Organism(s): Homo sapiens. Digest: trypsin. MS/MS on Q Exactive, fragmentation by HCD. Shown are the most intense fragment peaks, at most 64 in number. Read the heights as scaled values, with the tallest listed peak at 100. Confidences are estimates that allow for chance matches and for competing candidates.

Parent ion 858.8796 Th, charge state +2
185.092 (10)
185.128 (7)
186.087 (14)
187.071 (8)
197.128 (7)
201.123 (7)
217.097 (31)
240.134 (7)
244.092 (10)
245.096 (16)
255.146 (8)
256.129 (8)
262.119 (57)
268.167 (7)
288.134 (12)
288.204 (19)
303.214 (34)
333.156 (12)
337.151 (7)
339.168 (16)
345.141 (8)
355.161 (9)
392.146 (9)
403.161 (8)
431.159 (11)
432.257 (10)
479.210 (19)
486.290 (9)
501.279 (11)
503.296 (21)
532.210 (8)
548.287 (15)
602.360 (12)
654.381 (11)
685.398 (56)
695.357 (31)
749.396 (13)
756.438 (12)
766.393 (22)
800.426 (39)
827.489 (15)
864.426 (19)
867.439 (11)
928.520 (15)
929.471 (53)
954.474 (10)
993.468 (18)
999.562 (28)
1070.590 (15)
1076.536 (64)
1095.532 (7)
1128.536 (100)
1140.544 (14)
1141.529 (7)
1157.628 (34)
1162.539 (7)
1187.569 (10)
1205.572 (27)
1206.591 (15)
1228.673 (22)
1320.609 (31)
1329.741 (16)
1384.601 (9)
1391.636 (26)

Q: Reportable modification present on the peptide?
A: Yes, it carries oxidation on M9.

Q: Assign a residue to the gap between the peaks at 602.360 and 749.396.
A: Observed difference: 147.036. Matching residue: methionine (M) with oxidation. Residue mass: 147.035.

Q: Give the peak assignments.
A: 262.119 = b(2), 303.214 = y(2), 333.156 = b(3), 392.146 = internal-DEF, 431.159 = b(4)-17, 432.257 = y(3), 503.296 = y(4), 602.360 = y(5), 749.396 = y(6), 800.426 = y(7)-64, 864.426 = y(7), 929.471 = y(8)-64, 993.468 = y(8), 1076.536 = y(9)-64, 1140.544 = y(9), 1205.572 = y(10)-64, 1320.609 = y(11)-64, 1384.601 = y(11), 1391.636 = y(12)-64

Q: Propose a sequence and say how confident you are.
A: FNADEFEDM(ox)VAEKR, almost certain
Apparently also in the isolation window: IATTTASAATAAAIGATPR (2+, m/z 858.47): 185.128 = b(2), 501.279 = y(5), 685.398 = y(7), 756.438 = y(8), 928.520 = y(10), 999.562 = y(11), 1070.590 = y(12), 1157.628 = y(13)